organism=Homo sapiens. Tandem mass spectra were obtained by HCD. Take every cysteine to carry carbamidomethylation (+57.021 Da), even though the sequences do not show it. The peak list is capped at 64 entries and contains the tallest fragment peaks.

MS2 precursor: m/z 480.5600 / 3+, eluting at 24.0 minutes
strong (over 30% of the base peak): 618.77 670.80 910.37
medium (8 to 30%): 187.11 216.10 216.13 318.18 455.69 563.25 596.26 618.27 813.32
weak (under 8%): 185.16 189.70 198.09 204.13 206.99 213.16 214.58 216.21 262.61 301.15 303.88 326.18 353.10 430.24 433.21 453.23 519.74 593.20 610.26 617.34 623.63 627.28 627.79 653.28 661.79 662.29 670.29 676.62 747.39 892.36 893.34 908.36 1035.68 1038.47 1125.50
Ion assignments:
204.13 y2
318.18 y3
433.21 y4
596.26 y5
813.32 y7
910.37 y8
455.69 y8++
1038.47 y9
519.74 y9++
1125.50 y10
563.25 y10++
627.28 y11++
670.80 y12++
187.11 b2
618.77 b11++
301.15 y3-NH3
892.36 y8-H2O
893.34 y8-NH3
618.27 y11-H2O++
661.79 y12-H2O++
610.26 b11-NH3++
198.09 int. SQ-H2O
216.10 int. SQ
216.13 int. SK
593.20 int. PGCYD
627.79 y11++ isotope
662.29 y12-H2O++ isotope
Suggested sequence: VSQSKPGCYDNGK - firm, 99%
Elemental formula: C59H94N18O22S; Bond coverage: 10 of 12; Species: Homo sapiens; Observed mass: 1438.658 Da; Order not shown by the fragments: G7-C8, G12-K13